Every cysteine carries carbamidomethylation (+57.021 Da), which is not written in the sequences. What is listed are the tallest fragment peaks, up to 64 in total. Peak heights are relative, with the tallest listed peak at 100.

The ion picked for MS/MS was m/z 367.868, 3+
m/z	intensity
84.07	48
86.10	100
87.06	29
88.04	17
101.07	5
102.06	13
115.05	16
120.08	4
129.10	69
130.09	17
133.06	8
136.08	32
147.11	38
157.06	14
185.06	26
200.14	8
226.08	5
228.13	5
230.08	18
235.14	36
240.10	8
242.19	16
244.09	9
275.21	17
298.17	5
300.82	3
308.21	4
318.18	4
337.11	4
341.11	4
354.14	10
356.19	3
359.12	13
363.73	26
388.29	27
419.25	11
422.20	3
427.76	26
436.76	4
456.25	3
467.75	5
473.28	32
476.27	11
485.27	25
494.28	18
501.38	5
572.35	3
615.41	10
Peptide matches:
- NN[Deamidated]EQNILKK 0.85
- N[Deamidated]NEQNILKK 0.10
The peaks do not settle the modification site.
Molecular formula: C46H80N14O17; Calculated mass: 1100.5826 Da; Share of listed intensity explained: 53%; Bonds covered: 8 of 8; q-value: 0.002; Measured neutral mass: 1100.582 Da; Residues the ladder does not order: none
Fragment ions (top candidate): 86.10 imm(L/I), 87.06 a1, 101.07 imm(Q), 102.06 imm(E), 130.09 y1-NH3, 147.11 y1, 200.14 int. NI-CO, 228.13 int. NI, 230.08 b2, 242.19 int. LK, 275.21 y2, 308.21 y5²⁺, 341.11 b3-H2O, 356.19 int. QNI, 359.12 b3, 363.73 y6-NH3²⁺, 388.29 y3, 427.76 y7-H2O²⁺, 436.76 y7²⁺, 485.27 y8-H2O²⁺, 494.28 y8²⁺, 501.38 y4, 615.41 y5

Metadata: Species of origin: Xenopus laevis. Stage 16 embryo lysates; FOLR1 immunoprecipitation with cross-linked protein G beads; short SDS-PAGE run; in-gel trypsin digestion; nanoLC C18 separation on Q Exactive Plus; top 15 HCD data-dependent acquisition; X! Tandem search. enzyme=trypsin.